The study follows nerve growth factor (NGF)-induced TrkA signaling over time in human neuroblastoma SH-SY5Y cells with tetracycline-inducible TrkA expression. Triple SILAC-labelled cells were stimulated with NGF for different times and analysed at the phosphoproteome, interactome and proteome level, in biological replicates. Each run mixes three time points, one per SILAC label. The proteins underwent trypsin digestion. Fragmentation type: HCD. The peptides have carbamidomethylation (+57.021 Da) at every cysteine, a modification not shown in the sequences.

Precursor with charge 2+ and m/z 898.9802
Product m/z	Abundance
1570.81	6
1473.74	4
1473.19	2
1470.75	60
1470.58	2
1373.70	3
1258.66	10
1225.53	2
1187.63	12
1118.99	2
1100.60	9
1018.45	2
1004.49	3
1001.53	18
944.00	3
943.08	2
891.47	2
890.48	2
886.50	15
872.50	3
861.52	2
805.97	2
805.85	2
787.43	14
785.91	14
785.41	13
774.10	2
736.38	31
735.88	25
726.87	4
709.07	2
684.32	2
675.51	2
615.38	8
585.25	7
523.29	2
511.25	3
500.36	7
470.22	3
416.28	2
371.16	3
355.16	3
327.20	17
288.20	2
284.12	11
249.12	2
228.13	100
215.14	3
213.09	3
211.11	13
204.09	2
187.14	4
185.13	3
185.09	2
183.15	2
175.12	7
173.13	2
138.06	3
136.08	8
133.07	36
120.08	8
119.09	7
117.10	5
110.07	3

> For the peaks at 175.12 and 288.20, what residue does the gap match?
The gap amounts to 113.08; the matching residue is leucine or isoleucine (L/I) at residue mass 113.08.

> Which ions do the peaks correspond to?
y1 = 175.12 | y2 = 288.20 | y4 = 500.36 | y5 = 615.38 | y7 = 787.43 | y8 = 886.50 | y9 = 1001.53 | y10 = 1100.60 | y11 = 1187.63 | y12 = 1258.66 | y13 = 1373.70 | y14 = 1470.75 | y14++ = 735.88 | y15++ = 785.41 | b2 = 228.13 | b3 = 327.20 | y14-H2O++ = 726.87 | b2-NH3 = 211.11 | PN[Deamidated]-CO internal = 185.09 | PN[Deamidated] internal = 213.09 | PN[Deamidated]A internal = 284.12 | PN[Deamidated]AS internal = 371.16 | PN[Deamidated]ASV internal = 470.22 | PN[Deamidated]ASVD internal = 585.25 | y14++ isotope = 736.38 | y15++ isotope = 785.91

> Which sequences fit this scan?
1. VQVPN[Deamidated]ASVDVGDDVLLR, probability 99%